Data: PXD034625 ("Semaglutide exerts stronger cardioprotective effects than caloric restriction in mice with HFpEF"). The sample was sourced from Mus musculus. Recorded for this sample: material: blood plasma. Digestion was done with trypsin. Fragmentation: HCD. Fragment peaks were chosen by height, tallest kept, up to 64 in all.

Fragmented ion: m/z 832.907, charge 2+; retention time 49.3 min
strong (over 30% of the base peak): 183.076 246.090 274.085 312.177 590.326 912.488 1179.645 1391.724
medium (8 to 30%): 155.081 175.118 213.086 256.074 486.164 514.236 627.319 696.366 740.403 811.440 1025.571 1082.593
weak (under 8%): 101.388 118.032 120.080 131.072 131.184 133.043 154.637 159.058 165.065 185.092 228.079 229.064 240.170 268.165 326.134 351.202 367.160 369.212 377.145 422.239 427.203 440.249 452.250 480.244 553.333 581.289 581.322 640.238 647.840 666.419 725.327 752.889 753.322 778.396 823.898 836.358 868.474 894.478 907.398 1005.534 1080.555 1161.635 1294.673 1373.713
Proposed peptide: (+26.02)-C(+57.02)SPDPGLTALLSDHR, 65%
What each peak is: 1179.645 y11 | 312.177 y2 | 274.085 b2 | 1391.724 y13 | 590.326 y11(2+) | 246.090 a2 | 912.488 y8 | 486.164 b4 | 155.081 internal PG | 811.440 y7 | 627.319 y5 | 740.403 y6 | 514.236 y4 | 1082.593 y10 | 696.366 y13(2+) | 213.086 internal PD | 175.118 y1 | 256.074 b2-H2O | 1025.571 y9 | 1294.673 y12 | 367.160 internal PDPG | 640.238 b6 | 268.165 internal PGL | 159.058 a1 | 480.244 internal PDPGL | 753.322 b7 | 1161.635 y11-H2O | 581.322 y11-H2O(2+) | 553.333 internal PGLTAL | 647.840 y12(2+) | 440.249 internal PGLTA | 185.092 internal SP | 427.203 y3 | 369.212 internal PGLT | 1373.713 y13-H2O | 133.043 immonium C(cam) | 823.898 precursor-H2O(2+) | 725.327 a7 | 907.398 b9-H2O | 581.289 internal PDPGLT | 836.358 b8-H2O | 894.478 y8-H2O